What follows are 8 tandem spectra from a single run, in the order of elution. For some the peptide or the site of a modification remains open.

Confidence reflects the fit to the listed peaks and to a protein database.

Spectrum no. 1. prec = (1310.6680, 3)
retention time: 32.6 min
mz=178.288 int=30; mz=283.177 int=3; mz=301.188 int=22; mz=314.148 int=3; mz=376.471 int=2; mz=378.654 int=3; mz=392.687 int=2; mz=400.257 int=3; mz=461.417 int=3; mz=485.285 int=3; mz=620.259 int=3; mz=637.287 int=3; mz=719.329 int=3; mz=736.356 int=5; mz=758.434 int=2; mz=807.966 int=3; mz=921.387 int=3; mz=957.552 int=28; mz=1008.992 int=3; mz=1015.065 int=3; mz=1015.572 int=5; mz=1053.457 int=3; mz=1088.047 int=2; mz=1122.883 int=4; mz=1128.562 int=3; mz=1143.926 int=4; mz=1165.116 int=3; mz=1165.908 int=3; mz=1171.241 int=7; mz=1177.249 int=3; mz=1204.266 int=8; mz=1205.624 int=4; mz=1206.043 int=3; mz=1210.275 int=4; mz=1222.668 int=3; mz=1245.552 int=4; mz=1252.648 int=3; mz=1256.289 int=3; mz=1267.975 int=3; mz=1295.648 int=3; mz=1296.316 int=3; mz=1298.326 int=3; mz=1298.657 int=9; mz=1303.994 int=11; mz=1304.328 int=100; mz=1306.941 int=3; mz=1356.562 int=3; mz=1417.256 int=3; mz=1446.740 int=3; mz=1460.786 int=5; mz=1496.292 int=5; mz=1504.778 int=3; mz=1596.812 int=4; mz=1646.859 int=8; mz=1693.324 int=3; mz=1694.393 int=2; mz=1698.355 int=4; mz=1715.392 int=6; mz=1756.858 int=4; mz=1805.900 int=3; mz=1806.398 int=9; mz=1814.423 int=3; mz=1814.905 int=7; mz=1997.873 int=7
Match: QGQWHVSDASN(deam)YLLNADDPAHIALRPSATSLAQVPGK picked at isotope +1 (prob. 75%) / QGQWHVSDASNYLLN(deam)ADDPAHIALRPSATSLAQVPGK picked at isotope +1 (prob. 15%) / something unlisted (prob. 10%)
Peak labels (first sequence): 1304.33 [precursor-H2O 3+] | 957.55 [y19 2+] | 301.19 [y3] | 1806.40 [b34-NH3 2+] | 1646.86 [y32 2+] | 1814.91 [b34 2+] | 1997.87 [b18-H2O] | 1715.39 [y33 2+] | 1496.29 [y29 2+] | 1015.57 [y20 2+ isotope] | 736.36 [b6] | 1460.79 [y28 2+] | 1756.86 [b33-NH3 2+] | 921.39 [b8-NH3] | 719.33 [b6-NH3] | 620.26 [b5-NH3] | 1015.07 [y20 2+] | 1165.12 [y23 2+] | 1417.26 [y27 2+] | 400.26 [y4] | 283.18 [y3-H2O] | 1356.56 [b12-H2O] | 1805.90 [b34-H2O 2+] | 314.15 [b3] | 637.29 [b5]

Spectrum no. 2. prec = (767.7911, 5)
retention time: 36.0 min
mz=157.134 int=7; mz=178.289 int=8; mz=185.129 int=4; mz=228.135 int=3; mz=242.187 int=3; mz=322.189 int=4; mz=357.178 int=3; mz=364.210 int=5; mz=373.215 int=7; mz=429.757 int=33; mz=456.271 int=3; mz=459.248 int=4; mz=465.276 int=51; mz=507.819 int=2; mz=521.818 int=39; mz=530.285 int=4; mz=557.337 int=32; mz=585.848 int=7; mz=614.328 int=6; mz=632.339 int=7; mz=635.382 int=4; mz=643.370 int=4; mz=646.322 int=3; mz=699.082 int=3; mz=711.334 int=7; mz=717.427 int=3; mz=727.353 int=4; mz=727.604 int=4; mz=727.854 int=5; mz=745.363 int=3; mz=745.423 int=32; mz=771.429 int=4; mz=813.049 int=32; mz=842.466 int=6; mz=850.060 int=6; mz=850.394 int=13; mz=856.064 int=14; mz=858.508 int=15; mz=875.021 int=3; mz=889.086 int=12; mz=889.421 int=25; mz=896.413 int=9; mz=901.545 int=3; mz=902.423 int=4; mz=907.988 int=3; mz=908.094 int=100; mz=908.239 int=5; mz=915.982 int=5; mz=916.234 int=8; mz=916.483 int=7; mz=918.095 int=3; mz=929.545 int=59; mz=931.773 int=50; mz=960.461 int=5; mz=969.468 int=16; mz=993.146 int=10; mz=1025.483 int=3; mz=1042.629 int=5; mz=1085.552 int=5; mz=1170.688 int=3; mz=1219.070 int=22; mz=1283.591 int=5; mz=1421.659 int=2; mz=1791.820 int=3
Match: (fo)-KTSSLSILAIAGVEPYQEKPGEEYMNEAQLAHFR (prob. 30%) / K(fo)TSSLSILAIAGVEPYQEKPGEEYMNEAQLAHFR (prob. 15%) / KT(fo)SSLSILAIAGVEPYQEKPGEEYMNEAQLAHFR (prob. 10%) / KTS(fo)SLSILAIAGVEPYQEKPGEEYMNEAQLAHFR (prob. 10%) / something unlisted (prob. 35%)
Localization is not certain.
Peak labels (first sequence): 908.09 [y23 3+] | 931.77 [y24 3+] | 521.82 [b10 2+] | 813.05 [y20 3+] | 557.34 [b11 2+] | 889.42 [y22 3+ isotope] | 1219.07 [y20 2+] | 969.47 [y25 3+] | 856.06 [y21 3+] | 889.09 [y22 3+] | 993.15 [y26 3+] | 896.41 [y15 2+] | 585.85 [b12 2+] | 157.13 [LA-CO internal] | 842.47 [y7] | 1085.55 [y9] | 960.46 [y16 2+] | 1283.59 [y21 2+] | 530.29 [y4] | 643.37 [y5] | 771.43 [y6] | 185.13 [LA internal] | 635.38 [b13 2+] | 322.19 [y2] | 459.25 [y3] | 357.18 [AGVE internal] | 646.32 [PYQEK internal] | 1170.69 [b12] | 228.14 [AGV internal] | 1791.82 [y15]

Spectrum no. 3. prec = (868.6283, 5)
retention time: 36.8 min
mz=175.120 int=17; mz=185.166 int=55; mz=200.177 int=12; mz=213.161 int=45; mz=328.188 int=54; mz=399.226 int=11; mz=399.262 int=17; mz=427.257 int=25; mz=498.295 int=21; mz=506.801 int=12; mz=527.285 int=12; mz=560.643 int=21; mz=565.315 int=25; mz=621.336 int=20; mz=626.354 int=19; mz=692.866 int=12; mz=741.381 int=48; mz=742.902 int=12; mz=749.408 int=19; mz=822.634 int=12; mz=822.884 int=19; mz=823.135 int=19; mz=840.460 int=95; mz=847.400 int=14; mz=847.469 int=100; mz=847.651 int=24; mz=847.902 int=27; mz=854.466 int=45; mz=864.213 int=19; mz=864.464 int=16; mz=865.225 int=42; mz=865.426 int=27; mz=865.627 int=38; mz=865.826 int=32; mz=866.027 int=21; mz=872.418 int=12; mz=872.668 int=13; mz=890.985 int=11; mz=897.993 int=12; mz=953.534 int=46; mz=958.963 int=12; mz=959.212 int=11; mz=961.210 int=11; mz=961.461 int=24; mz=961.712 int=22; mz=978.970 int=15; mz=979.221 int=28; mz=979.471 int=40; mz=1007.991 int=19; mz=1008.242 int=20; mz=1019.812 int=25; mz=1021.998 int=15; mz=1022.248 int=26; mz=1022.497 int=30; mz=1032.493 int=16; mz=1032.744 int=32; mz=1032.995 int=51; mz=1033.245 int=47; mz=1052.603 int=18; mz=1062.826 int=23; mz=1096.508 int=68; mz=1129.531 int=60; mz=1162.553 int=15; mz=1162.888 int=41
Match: LVDVAQDLVVTEDDC(cam)GTHEGIMM(ox)TPVIE(me)GGDVKEPLRDR (prob. 20%) / LVDVAQDLVVTEDDC(cam)GTHEGIM(ox)MTPVIE(me)GGDVKEPLRDR (prob. 15%) / something unlisted (prob. 65%)
Localization is not certain.
Peak labels (first sequence): 847.47 [y15 2+] | 1096.51 [y29 3+] | 1129.53 [y30 3+] | 185.17 [a2] | 328.19 [b3] | 741.38 [b7] | 953.53 [b9] | 854.47 [b8] | 213.16 [b2] | 865.23 [precursor-NH3 5+] | 1162.89 [y31 3+ isotope] | 865.63 [precursor-NH3 5+ 2nd isotope] | 865.83 [precursor-NH3 5+ 3rd isotope] | 865.43 [precursor-NH3 5+ isotope] | 427.26 [b4] | 1019.81 [y27 3+] | 565.32 [y15 3+] | 1062.83 [y28 3+] | 498.30 [b5] | 621.34 [y11 2+] | 749.41 [y13 2+] | 626.35 [b6] | 1052.60 [b10] | 175.12 [y1] | 399.26 [a4] | 1162.55 [y31 3+] | 897.99 [y16 2+] | 506.80 [y8 2+] | 692.87 [y12 2+]

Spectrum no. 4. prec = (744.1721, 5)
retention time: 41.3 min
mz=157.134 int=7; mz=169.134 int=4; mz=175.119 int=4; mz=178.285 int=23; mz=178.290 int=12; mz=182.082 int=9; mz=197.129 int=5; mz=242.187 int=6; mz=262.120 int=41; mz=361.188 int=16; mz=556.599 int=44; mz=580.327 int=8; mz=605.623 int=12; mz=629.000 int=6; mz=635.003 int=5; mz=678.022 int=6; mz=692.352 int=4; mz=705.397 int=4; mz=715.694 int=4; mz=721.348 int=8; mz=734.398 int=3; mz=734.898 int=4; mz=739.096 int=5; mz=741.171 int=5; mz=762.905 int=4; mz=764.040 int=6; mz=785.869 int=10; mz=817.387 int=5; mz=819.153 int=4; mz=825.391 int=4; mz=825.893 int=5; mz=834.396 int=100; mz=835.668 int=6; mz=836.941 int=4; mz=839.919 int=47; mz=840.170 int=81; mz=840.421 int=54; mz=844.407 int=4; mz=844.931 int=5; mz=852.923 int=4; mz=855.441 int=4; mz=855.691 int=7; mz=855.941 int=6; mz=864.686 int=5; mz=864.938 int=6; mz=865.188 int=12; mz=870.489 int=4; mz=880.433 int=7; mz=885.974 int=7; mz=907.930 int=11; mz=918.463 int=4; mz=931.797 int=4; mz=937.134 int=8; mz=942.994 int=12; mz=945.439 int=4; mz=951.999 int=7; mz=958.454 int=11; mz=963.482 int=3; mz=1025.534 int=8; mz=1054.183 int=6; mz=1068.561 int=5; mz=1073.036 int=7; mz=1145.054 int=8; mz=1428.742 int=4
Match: FNVPVSDADIEKLPYITFPEGSE(me)EHTYLHAQR (prob. 20%) / FNVPVSDADIEKLPYITFPEGSEE(me)HTYLHAQR (prob. 20%) / something unlisted (prob. 60%)
Localization is not certain.
Peak labels (first sequence): 834.40 [y14 2+] | 556.60 [y14 3+] | 262.12 [b2] | 361.19 [b3] | 942.99 [b17-H2O 2+] | 605.62 [y15 3+] | 907.93 [y15 2+] | 958.45 [y16 2+] | 785.87 [y13 2+] | 1145.05 [y19 2+] | 1025.53 [y8] | 721.35 [y12 2+] | 952.00 [b17 2+] | 1054.18 [y27 3+] | 242.19 [KL internal] | 197.13 [VP internal] | 844.93 [b15 2+] | 825.89 [y14-H2O 2+ isotope] | 175.12 [y1] | 825.39 [y14-H2O 2+] | 1428.74 [b13] | 169.13 [VP-CO internal] | 945.44 [b9]

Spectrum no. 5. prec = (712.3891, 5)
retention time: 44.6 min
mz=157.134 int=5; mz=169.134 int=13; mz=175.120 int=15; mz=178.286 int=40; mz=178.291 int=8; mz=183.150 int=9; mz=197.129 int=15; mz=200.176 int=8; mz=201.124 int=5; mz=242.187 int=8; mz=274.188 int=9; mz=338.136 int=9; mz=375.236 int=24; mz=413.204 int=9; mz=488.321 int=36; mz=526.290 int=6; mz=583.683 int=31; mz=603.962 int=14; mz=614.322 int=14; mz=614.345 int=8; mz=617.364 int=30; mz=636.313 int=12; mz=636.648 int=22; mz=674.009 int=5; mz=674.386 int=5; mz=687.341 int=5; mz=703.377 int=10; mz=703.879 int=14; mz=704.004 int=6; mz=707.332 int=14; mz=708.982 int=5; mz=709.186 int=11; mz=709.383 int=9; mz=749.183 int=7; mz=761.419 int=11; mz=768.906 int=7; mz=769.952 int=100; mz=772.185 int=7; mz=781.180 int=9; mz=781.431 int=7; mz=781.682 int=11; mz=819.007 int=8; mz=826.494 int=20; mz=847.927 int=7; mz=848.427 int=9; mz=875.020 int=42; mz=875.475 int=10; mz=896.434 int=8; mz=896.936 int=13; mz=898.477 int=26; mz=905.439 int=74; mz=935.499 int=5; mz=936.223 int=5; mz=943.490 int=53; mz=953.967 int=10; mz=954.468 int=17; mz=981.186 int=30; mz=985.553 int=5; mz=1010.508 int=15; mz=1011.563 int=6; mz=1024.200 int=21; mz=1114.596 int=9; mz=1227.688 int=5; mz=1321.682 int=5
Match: DVRQ(-nh3)PEVKEEKPEFDPILLRPVDDLELTVR (prob. 35%) / something unlisted (prob. 65%)
Peak labels: 769.95 [y13 2+] | 905.44 [b15 2+] | 943.49 [b24 3+] | 875.02 [y15 2+] | 488.32 [y4] | 583.68 [y15 3+] | 617.36 [y5] | 981.19 [b25 3+] | 375.24 [y3] | 636.65 [b16 3+ isotope] | 1024.20 [b26 3+] | 826.49 [y14 2+] | 954.47 [b16 2+ isotope] | 197.13 [PV internal] | 175.12 [y1] | 1010.51 [b17 2+] | 603.96 [b15 3+] | 169.13 [PV-CO internal] | 896.94 [b15-H2O 2+ isotope] | 636.31 [b16 3+] | 709.19 [precursor-NH3 5+ isotope] | 953.97 [b16 2+] | 848.43 [b14 2+ isotope] | 1114.60 [b19-H2O 2+] | 709.38 [precursor-NH3 5+ 2nd isotope] | 338.14 [Q(-nh3)PE internal] | 274.19 [y2] | 896.43 [b15-H2O 2+] | 847.93 [b14 2+] | 674.01 [b17 3+] | 1321.68 [b11] | 201.12 [TV internal] | 935.50 [b8] | 708.98 [precursor-NH3 5+]

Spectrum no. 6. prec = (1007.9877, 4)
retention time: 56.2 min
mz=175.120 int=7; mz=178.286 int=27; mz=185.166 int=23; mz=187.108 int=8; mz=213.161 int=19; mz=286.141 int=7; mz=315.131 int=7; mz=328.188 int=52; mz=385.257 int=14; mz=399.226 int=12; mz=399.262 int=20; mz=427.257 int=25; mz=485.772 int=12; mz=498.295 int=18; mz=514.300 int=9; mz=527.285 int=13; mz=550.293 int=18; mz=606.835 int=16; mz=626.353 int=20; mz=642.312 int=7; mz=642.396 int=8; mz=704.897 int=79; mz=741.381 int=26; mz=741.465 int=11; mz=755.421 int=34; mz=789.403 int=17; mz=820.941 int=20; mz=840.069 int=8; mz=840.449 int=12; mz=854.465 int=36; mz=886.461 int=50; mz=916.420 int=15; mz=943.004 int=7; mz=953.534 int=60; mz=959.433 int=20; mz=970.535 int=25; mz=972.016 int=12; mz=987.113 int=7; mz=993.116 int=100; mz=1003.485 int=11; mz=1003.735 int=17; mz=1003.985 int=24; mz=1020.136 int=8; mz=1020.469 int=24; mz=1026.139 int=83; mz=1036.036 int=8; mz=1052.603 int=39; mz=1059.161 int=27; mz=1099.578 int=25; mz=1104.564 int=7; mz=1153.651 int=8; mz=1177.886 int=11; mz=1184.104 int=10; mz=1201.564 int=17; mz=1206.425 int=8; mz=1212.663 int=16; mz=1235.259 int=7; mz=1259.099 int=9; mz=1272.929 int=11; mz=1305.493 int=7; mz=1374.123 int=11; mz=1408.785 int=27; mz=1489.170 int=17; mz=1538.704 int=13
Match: LVDVAQDLVVTEDDC(triox)GTHEGIMMTPVIEGGDVKEPLR (prob. 85%) / something unlisted (prob. 15%)
Peak labels: 993.12 [y27 3+] | 1026.14 [y28 3+] | 704.90 [y13 2+] | 953.53 [b9] | 328.19 [b3] | 886.46 [y16 2+] | 1052.60 [b10] | 854.47 [b8] | 755.42 [y14 2+] | 1408.79 [y13] | 1059.16 [y29 3+] | 741.38 [b7] | 1099.58 [y10] | 970.54 [y9] | 427.26 [b4] | 1003.99 [precursor-NH3 4+ isotope] | 185.17 [a2] | 399.26 [a4] | 959.43 [y26 3+] | 626.35 [b6] | 820.94 [y15 2+] | 213.16 [b2] | 550.29 [y10 2+] | 498.30 [b5] | 1489.17 [y27 2+] | 1003.74 [precursor-NH3 4+] | 789.40 [y22 3+] | 1201.56 [y33 3+] | 606.84 [y11 2+] | 1212.66 [y11] | 916.42 [y25 3+] | 385.26 [y3] | 1538.70 [y28 2+] | 399.23 [VIEG internal] | 485.77 [y9 2+] | 1177.89 [y32 3+] | 741.47 [y6] | 1003.49 [precursor-H2O 4+] | 1374.12 [y25 2+] | 1272.93 [y35 3+] | 1259.10 [y23 2+] | 514.30 [y4] | 642.40 [y5] | 1153.65 [b11] | 1036.04 [y19 2+] | 175.12 [y1] | 286.14 [DVA internal] | 1104.56 [y20 2+] | 315.13 [AQD internal] | 943.00 [y17 2+]

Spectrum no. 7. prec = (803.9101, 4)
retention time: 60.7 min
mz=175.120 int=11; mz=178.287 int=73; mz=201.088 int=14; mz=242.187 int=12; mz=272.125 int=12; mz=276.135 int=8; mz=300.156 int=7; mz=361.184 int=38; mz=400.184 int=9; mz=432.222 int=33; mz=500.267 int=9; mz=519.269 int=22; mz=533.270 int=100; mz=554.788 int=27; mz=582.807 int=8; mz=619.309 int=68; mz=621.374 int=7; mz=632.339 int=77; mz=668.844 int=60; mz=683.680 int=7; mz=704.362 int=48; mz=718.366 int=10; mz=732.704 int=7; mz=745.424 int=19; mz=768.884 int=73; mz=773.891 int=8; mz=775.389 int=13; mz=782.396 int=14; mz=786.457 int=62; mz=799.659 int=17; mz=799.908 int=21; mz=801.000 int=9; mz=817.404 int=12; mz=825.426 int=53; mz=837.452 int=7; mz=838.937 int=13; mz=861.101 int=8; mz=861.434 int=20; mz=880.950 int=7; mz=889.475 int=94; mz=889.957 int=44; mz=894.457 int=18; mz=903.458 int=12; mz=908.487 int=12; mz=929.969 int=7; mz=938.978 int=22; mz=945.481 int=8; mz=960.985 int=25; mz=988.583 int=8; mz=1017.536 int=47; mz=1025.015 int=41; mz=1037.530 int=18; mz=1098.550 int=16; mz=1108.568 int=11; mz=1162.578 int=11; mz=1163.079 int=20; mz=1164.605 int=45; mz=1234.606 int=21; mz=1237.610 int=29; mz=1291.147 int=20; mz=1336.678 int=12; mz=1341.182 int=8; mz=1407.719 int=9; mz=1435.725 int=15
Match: KHEIISEAEAEVAEIQE(me)QFQSGLVTAGER (prob. 90%)
Peak labels: 533.27 [y5] | 889.48 [y9] | 632.34 [y6] | 768.88 [b14 2+] | 619.31 [b11 2+] | 668.84 [b12 2+] | 825.43 [b15 2+] | 704.36 [b13 2+] | 1017.54 [y10] | 1164.61 [y11] | 1025.02 [b18 2+] | 361.18 [y3] | 432.22 [y4] | 1237.61 [b11] | 554.79 [b10 2+] | 960.99 [b17 2+] | 519.27 [b9 2+] | 938.98 [y17 2+] | 1234.61 [b22 2+] | 799.91 [precursor-NH3 4+ isotope] | 1291.15 [b23 2+] | 861.43 [b23 3+ isotope] | 1163.08 [b20 2+ isotope] | 745.42 [y7] | 1037.53 [b9] | 894.46 [y16-H2O 2+] | 799.66 [precursor-NH3 4+] | 1098.55 [b19 2+] | 1435.73 [y13] | 782.40 [y14 2+] | 201.09 [EA internal] | 838.94 [y15 2+] | 775.39 [b20 3+] | 1336.68 [b12] | 272.13 [QE(me) internal] | 908.49 [b8] | 903.46 [y16 2+] | 1108.57 [b10] | 1162.58 [b20 2+] | 175.12 [y1] | 718.37 [y13 2+] | 500.27 [y10-H2O 2+] | 1407.72 [b13] | 400.18 [QE(me)Q internal] | 582.81 [y11 2+] | 276.14 [QF internal] | 861.10 [b23 3+] | 621.37 [b5] | 683.68 [b18 3+] | 732.70 [b19 3+] | 929.97 [y17-H2O 2+] | 880.95 [b16-NH3 2+] | 837.45 [b7] | 300.16 [AEV internal]

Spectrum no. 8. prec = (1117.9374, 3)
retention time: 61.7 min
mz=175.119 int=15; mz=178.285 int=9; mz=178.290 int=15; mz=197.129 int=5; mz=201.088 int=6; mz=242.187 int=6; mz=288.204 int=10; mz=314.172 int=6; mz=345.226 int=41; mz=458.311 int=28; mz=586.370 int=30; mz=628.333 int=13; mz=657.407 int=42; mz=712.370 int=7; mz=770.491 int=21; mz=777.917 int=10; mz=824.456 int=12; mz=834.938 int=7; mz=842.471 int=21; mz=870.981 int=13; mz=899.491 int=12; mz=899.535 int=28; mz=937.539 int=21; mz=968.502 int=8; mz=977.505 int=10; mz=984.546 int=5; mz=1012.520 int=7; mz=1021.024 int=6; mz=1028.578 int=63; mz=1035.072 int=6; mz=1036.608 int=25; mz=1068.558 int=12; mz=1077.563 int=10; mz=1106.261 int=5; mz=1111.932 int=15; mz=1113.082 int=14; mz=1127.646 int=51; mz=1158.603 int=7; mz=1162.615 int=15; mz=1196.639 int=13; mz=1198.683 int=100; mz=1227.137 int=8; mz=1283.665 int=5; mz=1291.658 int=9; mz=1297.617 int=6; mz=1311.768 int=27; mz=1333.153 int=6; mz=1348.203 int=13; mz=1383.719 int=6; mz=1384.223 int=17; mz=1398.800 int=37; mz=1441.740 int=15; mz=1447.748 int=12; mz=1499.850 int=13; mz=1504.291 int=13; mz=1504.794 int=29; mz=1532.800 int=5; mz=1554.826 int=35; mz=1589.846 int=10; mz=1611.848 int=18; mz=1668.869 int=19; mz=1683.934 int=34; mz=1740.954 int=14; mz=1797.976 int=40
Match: not identified

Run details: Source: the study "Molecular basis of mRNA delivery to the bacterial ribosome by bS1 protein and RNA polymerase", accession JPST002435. This one is from Escherichia coli. Experimental condition: fraction: peptide SEC fraction 5. Peptides were produced with trypsin as the protease. Instrument: Orbitrap Fusion Lumos; fragmentation: HCD.